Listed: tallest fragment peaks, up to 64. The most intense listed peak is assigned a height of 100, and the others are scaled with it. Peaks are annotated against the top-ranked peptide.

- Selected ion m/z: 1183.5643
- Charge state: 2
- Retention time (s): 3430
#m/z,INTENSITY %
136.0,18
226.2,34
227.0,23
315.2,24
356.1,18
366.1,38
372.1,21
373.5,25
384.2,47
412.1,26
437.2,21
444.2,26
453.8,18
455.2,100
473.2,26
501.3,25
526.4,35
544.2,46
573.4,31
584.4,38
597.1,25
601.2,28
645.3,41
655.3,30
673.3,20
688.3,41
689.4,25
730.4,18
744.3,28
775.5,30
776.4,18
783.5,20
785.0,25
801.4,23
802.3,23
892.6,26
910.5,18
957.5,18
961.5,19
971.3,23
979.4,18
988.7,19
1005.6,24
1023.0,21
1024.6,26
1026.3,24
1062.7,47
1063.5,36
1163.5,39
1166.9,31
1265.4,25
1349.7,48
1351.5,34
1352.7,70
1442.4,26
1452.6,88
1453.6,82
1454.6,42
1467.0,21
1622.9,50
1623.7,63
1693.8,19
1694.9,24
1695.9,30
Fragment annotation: [(444.2, "y4"), (573.4, "y5 +E"), (688.3, "y6 +D"), (775.5, "y7 +S"), (1005.6, "y9 +DD"), (1163.5, "y11 +TG"), (1351.5, "y13 +ST"), (1452.6, "y14 +T"), (1622.9, "y16 +GI"), (1693.8, "y17 +A"), (315.2, "b4"), (473.2, "b6 +SA"), (544.2, "b7 +A"), (673.3, "b8 +E"), (744.3, "b9 +A"), (801.4, "b10 +G"), (226.2, "b3-H2O"), (384.2, "b5-H2O"), (455.2, "b6-H2O"), (655.3, "b8-H2O"), (645.3, "a8"), (783.5, "y15++ or b10-H2O"), (776.4, "y7 M+1"), (1453.6, "y14 M+1"), (1694.9, "y17 M+1")]
Putative peptide: ATAASAAEAGITSTTGDDSDEALLK - confident
Chemical formula: C96H160N26O43
Calculated mass: 2365.1133 Da
Mass error: +0.3 ppm
Cleavages seen: 14 of 24
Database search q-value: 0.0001
Residues whose order the peaks leave open: A1-A4, S5-A6, S13-T14, T15-G16, A22-K25

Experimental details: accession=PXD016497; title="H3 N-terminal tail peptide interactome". Origin (species): Xenopus laevis. Conditions of this sample: material: egg extract; extract: biotinylated H3.3 N-terminal tail peptide pull-down, streptavidin beads. Enzymatic digestion was performed using trypsin. Spectra were recorded on Orbitrap Fusion using HCD fragmentation. Fragment masses are of low resolution, good to about 0.5 m/z.